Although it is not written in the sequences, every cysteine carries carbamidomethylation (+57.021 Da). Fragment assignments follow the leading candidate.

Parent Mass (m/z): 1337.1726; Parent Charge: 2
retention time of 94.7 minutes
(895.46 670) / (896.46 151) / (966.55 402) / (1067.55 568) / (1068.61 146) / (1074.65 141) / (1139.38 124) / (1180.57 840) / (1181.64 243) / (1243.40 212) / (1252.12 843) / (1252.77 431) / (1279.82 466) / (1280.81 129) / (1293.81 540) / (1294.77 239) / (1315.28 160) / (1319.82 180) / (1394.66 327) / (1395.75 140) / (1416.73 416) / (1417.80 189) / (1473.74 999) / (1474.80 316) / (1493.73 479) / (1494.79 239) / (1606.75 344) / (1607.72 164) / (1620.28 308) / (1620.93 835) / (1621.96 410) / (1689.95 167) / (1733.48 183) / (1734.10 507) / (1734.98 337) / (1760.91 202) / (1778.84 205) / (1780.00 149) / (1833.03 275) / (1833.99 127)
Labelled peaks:
y8 895.46
y9 966.55
y10 1067.55
y11 1180.57
y12 1279.82
y13 1416.73
y14 1473.74
y15 1620.93
y16 1734.10
y17 1833.03
y20(2+) 1074.65
y23(2+) 1252.12
b13 1394.66
b14 1493.73
b15 1606.75
b17 1778.84
y23-18(2+) 1243.40
b16-18 1689.95
b17-18 1760.91
y21(2+) or b22-18(2+) 1139.38
y8 13C 896.46
y10 13C 1068.61
y11 13C 1181.64
y12 13C 1280.81
b13 13C 1395.75
y13 13C 1417.80
y14 13C 1474.80
b14 13C 1494.79
b15 13C 1607.72
y15 13C 1621.96
y16 13C 1734.98
b17 13C 1780.00
y17 13C 1833.99
ID: VAPEEVSEVIFGHVLTAGCGQNPTR(+6)
Reliability: confident
Competing matches: nothing close
Error: -0.6 ppm; Intensity explained: 85%; Backbone bonds with an ion: 12 of 24; Observed mass: 2672.331 Da

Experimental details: Source species: Mus musculus. Experimental condition: strain: TtT/GF; material: cultured cells; silac mix: vehicle (light) and TGFβ (heavy); fraction: fraction 5. Protease for the digest: trypsin. Spectrometer: LTQ Orbitrap. Fragment masses are of low resolution, good to about 0.5 m/z.